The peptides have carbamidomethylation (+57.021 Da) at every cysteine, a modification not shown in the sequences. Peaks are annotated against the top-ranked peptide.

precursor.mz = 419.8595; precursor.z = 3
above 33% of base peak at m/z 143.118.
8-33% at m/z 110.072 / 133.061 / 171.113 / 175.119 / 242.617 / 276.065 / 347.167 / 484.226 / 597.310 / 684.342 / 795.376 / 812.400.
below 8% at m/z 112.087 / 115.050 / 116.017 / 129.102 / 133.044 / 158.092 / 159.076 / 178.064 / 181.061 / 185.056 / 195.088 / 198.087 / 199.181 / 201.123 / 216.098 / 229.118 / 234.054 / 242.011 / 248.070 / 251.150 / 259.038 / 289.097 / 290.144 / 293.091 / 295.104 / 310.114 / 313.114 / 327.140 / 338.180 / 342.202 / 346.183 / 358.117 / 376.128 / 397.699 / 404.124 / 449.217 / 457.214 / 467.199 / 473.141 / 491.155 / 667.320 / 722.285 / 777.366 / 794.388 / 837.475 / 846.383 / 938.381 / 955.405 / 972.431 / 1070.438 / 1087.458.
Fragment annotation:
110.072	Imm-H
112.087	Imm-R-17
133.044	Imm-C(cam)
143.118	a2
158.092	y1-17
171.113	b2
175.119	y1
195.088	internal-HG
198.087	internal-QS-18
201.123	internal-SL
216.098	internal-QS
229.118	internal-ID
242.617	y4(2+)
248.070	internal-DC-28
251.150	internal-LH
276.065	internal-DC
289.097	internal-CQ
290.144	y2
310.114	internal-HGD
338.180	internal-SLH
347.167	y3
358.117	internal-CQS-18
376.128	internal-CQS
397.699	y7-18(2+)
404.124	internal-DCQ
467.199	y4-17
484.226	y4
491.155	internal-DCQS
597.310	y5
667.320	y6-17
684.342	y6
794.388	y7-18
795.376	y7-17
812.400	y7
955.405	y8-17
972.431	y8
1070.438	y9-17
1087.458	y9
Top hit: GIDCQSLHGDR 99%
Molecular formula: C49H80N18O19S
Monoisotopic mass: 1256.5568 Da
Precursor mass error: -0.1 ppm
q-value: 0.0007
Measured neutral mass: 1256.557 Da
Residues whose order the peaks leave open: G1-I2

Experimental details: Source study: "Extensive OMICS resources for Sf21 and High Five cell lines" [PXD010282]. Species listed for the study: Spodoptera frugiperda and Trichoplusia ni. Sample details: strain: Sf21; material: cells; extract: tryptic peptides, high pH reversed-phase prefractionated; method: MaxQuant Andromeda peak list, HCD FTMS. The proteins had been digested by trypsin. Where isotope peaks gave a fragment's charge, it was converted to its singly charged m/z.